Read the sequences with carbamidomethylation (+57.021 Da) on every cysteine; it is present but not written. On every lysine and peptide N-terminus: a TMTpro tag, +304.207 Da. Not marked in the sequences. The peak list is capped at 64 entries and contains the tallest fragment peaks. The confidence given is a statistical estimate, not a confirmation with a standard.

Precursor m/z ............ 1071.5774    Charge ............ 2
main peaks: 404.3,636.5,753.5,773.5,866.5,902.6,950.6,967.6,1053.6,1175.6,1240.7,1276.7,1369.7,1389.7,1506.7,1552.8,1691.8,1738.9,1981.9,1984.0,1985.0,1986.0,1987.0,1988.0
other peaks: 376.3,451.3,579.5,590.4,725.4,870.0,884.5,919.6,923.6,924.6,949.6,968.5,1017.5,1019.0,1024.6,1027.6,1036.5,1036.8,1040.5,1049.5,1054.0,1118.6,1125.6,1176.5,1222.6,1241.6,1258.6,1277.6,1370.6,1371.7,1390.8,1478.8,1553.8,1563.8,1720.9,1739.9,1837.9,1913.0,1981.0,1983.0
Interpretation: VWYLTGTDEHGQK
Match probability: 99%
Modifications: only the fixed ones
Theoretical neutral mass: 2141.1402 Da
Error: -0.0 ppm
Explained intensity: 73%
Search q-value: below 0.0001
Taxon: Streptomyces formicae
Measured neutral mass: 2141.140 Da
Fragment matches:
  376.3 a1+
  404.3 b1+
  451.3 y1+
  579.5 y2+
  590.4 b2+
  636.5 y3+
  725.4 a3+
  753.5 b3+
  773.5 y4+
  866.5 b4+
  870.0 y12++
  884.5 y5-H2O+
  902.6 y5+
  949.6 b5-H2O+
  967.6 b5+
  968.5 b5+ 13C
  1017.5 y6+
  1024.6 b6+
  1118.6 y7+
  1125.6 b7+
  1175.6 y8+
  1176.5 y8+ 13C
  1222.6 b8-H2O+
  1240.7 b8+
  1241.6 b8+ 13C
  1258.6 y9-H2O+
  1276.7 y9+
  1277.6 y9+ 13C
  1369.7 b9+
  1370.6 b9+ 13C
  1371.7 y10-H2O+
  1389.7 y10+
  1390.8 y10+ 13C
  1478.8 a10+
  1506.7 b10+
  1552.8 y11+
  1553.8 y11+ 13C
  1563.8 b11+
  1691.8 b12+
  1720.9 y12-H2O+
  1738.9 y12+
  1739.9 y12+ 13C

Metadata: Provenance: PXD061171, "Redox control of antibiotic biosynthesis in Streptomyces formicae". Species: Streptomyces formicae. Sample conditions: material: whole-cell biomass; medium: SFM agar; time: 5 days growth. Proteins were digested with trypsin. How were the spectra acquired? On Orbitrap Eclipse, using CID. Fragment m/z values are accurate only to about 0.5.